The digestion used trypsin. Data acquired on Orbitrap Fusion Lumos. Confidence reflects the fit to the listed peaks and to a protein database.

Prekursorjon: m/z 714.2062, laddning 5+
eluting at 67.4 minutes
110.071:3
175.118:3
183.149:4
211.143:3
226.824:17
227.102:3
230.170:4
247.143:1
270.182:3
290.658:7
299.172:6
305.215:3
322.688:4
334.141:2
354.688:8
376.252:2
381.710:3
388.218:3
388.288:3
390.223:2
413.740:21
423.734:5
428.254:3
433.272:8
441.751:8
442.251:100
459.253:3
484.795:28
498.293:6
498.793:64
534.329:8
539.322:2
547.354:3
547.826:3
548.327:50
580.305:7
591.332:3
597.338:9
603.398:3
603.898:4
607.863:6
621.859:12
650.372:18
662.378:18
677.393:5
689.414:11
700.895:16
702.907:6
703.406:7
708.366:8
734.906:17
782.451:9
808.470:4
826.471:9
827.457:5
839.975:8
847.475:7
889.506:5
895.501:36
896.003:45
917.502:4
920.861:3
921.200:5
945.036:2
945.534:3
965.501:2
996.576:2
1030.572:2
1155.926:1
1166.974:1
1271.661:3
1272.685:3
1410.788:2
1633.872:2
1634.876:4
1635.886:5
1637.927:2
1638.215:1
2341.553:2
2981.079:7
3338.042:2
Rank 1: (+304.21)-QM(+15.99)QVGGK(+304.21)DPLVPEENDK(+304.21)TTVIALR [fairly high, 90%]
Formula: C137[13C]21H267N35[15N]6O48S; Calculated mass: 3565.9960 Da; Precursor mass error: -0.4 ppm; Share of listed intensity explained: 25%; Cleavages seen: 11 of 23; Order not shown by the fragments: G5-K7, P9-L10, P12-E13, E14-D16, K17-L23
Annotated peaks:
175.118  y1
305.215  whole tag
433.272  b1
580.305  b2
597.338  y13³⁺
603.398  y8²⁺
603.898  y8²⁺+i
677.393  b7²⁺
708.366  b3
734.906  b8²⁺
782.451  y11²⁺
839.975  b10²⁺
889.506  b11²⁺
895.501  y13²⁺
896.003  y13²⁺+i
920.861  y20³⁺
921.200  y20³⁺+i
945.036  y14²⁺
945.534  y14²⁺+i
996.576  y22³⁺